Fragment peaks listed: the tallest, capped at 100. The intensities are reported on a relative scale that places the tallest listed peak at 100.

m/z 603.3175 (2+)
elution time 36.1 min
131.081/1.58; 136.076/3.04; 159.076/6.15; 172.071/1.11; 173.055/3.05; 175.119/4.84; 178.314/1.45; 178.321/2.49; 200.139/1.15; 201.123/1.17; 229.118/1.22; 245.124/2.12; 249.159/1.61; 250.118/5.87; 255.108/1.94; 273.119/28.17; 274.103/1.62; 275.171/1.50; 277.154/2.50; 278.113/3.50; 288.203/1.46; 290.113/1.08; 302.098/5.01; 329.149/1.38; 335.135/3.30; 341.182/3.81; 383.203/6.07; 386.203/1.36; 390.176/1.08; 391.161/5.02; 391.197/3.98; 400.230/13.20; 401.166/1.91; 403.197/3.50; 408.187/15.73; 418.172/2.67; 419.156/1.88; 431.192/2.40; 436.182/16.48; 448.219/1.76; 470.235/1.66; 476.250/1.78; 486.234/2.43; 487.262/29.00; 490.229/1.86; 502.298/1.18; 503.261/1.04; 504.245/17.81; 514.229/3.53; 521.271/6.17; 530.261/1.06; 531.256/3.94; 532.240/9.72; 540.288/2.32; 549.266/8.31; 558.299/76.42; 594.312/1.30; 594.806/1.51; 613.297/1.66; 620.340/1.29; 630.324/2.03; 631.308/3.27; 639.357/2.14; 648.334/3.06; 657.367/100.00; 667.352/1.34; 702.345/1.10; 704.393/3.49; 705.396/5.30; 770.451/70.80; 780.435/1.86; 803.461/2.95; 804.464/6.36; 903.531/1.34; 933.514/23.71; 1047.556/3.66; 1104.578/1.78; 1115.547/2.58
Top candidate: TGNYLVASPQR
Reliability: 99%
Alternative assignments: none
Chemical formula: C52H84N16O17 | Monoisotopic mass: 1204.6200 Da | Explained intensity: 83% | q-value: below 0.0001 | Neutral mass: 1204.620 Da | Order not fixed by the main ion series: P9-Q10
Marked peaks: 657.367 y6 | 558.299 y5 | 770.451 y7 | 487.262 y4 | 273.119 b3 | 933.514 y8 | 436.182 b4 | 408.187 a4 | 400.230 y3 | 532.240 b5-NH3 | 549.266 b5 | 521.271 a5 | 159.076 b2 | 383.203 y3-NH3 | 250.118 int(NY-CO) | 175.119 y1 | 391.197 int(NYL) | 531.256 b5-H2O | 1047.556 y9 | 278.113 int(NY) | 335.135 int(GNY) | 631.308 b6-NH3 | 648.334 b6 | 136.076 imm(Y) | 418.172 b4-H2O | 277.154 int(YL) | 540.288 y5-H2O | 639.357 y6-H2O | 245.124 a3 | 630.324 b6-H2O | 255.108 b3-H2O | 419.156 b4-NH3 | 1104.578 y10 | 448.219 int(GNYL) | 470.235 y4-NH3 | 249.159 int(YL-CO) | 131.081 a2 | 594.806 precursor-NH3++ | 594.312 precursor-H2O++ | 620.340 a6 | 172.071 int(GN) | 702.345 b7-NH3
Further peaks fit a co-eluting peptide: GDEVVTTGGIAGK/2 at m/z 602.32, with 173.055 b2 | 275.171 y3 | 302.098 b3 | 401.166 b4 | 502.298 y6 | 704.393 y8 | 803.461 y9

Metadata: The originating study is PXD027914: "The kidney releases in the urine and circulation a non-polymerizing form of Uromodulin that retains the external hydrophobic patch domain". Sample details: organism: Homo sapiens; method: Orbitrap Fusion Lumos, trypsin digest, EThcD. Digestion was done with trypsin. The peptide ions were fragmented by HCD.